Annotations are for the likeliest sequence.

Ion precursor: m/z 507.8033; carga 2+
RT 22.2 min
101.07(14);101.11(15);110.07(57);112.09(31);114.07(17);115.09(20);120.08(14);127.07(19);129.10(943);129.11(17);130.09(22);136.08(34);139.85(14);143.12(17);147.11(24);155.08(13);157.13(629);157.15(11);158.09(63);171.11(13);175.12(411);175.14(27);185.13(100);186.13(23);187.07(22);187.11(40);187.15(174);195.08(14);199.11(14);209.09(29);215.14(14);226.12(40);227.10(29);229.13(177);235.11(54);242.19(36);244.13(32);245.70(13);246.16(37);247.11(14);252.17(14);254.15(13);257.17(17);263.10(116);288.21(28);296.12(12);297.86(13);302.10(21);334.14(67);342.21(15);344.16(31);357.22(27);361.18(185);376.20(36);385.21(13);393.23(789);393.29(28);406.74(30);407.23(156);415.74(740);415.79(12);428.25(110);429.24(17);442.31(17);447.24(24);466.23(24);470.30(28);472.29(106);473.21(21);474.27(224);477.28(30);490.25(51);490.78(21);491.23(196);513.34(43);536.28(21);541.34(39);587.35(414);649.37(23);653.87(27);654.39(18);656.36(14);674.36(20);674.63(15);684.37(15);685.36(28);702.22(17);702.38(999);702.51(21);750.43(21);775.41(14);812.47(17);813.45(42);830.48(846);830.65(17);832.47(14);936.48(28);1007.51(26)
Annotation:
175.12	y1 +R
361.18	y3 +GE
474.27	y4 +L
587.35	y5 +L
702.38	y6 +D
830.48	y7 +K
415.74	y7^2+
472.29	y8^2+ +I
185.13	b2 +AI
428.25	b4 +KD
541.34	b5 +L
158.09	y1-NH3
344.16	y3-NH3
684.37	y6-H2O
685.36	y6-NH3
812.47	y7-H2O
813.45	y7-NH3
406.74	y7-H2O^2+
407.23	y7-NH3^2+
157.13	a2
513.34	a5
143.12	int. LG-CO
171.11	int. LG
187.07	int. GE
242.19	int. IK
244.13	int. KD
342.21	int. DLL
357.22	int. IKD
470.30	int. IKDL
101.11	imm(K)
112.09	imm(R-NH3)
129.11	imm(R)
Likeliest peptide: AIKDLLGER, confident
Modifications: none; Molecular formula: C44H79N13O14; Share of listed intensity explained: 59%; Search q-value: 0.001; Protein: Chaperone protein HtpG (htpG, A0A4P6HHB8); Protein positions: 519-527

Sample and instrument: Enzymatic digestion was performed using trypsin. Instrument: Orbitrap Exploris 480, HCD.